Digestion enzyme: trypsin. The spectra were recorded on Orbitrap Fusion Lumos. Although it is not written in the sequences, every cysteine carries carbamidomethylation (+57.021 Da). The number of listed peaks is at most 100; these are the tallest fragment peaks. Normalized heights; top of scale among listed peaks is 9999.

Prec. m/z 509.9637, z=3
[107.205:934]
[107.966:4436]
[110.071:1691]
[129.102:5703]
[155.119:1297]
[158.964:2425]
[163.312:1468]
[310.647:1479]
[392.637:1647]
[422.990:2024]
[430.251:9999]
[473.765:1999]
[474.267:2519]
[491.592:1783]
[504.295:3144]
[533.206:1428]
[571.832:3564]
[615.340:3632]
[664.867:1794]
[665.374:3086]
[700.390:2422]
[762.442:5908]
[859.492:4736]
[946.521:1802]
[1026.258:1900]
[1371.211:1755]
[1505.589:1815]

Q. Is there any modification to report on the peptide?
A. No, none to report.

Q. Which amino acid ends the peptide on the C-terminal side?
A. That is lysine (K).

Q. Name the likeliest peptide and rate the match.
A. KAVSPVSPPQHRPK
Confidence: confident, 99%

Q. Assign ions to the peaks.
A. 110.071 imm H; 129.102 y1-H2O; 430.251 y7^2; 473.765 y8^2; 504.295 precursor-NH3^3; 571.832 y10^2; 615.340 y11^2; 664.867 y12^2; 665.374 y5; 700.390 y13^2; 762.442 y6; 859.492 y7; 946.521 y8

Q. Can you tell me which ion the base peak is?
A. For m/z 430.251, the assignment is y7^2: the last 7 residues (PPQHRPK), charge 2+.

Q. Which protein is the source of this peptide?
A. Spermatogenesis-associated protein 31C1 (SPATA31C1, P0DKV0), residues 1165 to 1178.

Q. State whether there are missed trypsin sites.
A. 1 missed: after K1.

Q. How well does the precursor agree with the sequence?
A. Error in ppm: +0.7 (calculated m/z 509.9633).